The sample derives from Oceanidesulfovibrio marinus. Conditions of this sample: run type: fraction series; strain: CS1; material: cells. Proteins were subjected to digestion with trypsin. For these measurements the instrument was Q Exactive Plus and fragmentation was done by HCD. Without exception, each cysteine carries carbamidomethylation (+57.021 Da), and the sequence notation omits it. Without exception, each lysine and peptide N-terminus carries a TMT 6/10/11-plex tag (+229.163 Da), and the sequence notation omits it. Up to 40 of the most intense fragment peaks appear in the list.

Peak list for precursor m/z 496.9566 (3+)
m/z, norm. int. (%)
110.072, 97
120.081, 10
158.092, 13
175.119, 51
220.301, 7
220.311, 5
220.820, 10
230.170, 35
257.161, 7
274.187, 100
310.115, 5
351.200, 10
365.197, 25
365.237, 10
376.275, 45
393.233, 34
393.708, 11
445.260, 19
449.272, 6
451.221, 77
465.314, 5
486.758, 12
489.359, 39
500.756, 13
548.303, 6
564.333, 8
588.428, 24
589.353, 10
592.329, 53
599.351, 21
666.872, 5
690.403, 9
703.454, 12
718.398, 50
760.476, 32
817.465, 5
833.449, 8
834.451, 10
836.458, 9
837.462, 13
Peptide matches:
- NTFHGDVIK (confidence 0.99)
Mods: only the fixed ones
Molecular formula: C62[13C]8H111N15[15N]2O18
Precursor error: -1.5 ppm
Source protein: Molybdenum-pterin-binding protein (DQK91_11315, A0A6P1ZGM8)
Protein positions: 255-263
Species: Oceanidesulfovibrio marinus
Ion assignments:
m/z 110.072: imm(H)
m/z 120.081: imm(F)
m/z 230.170: whole tag
m/z 310.115: internal HGD
m/z 365.197: b4++
m/z 376.275: y1
m/z 393.708: b5++
m/z 445.260: b2
m/z 449.272: y6++
m/z 451.221: b6++
m/z 489.359: y2
m/z 500.756: b7++
m/z 564.333: a3
m/z 588.428: y3
m/z 592.329: b3
m/z 703.454: y4
m/z 760.476: y5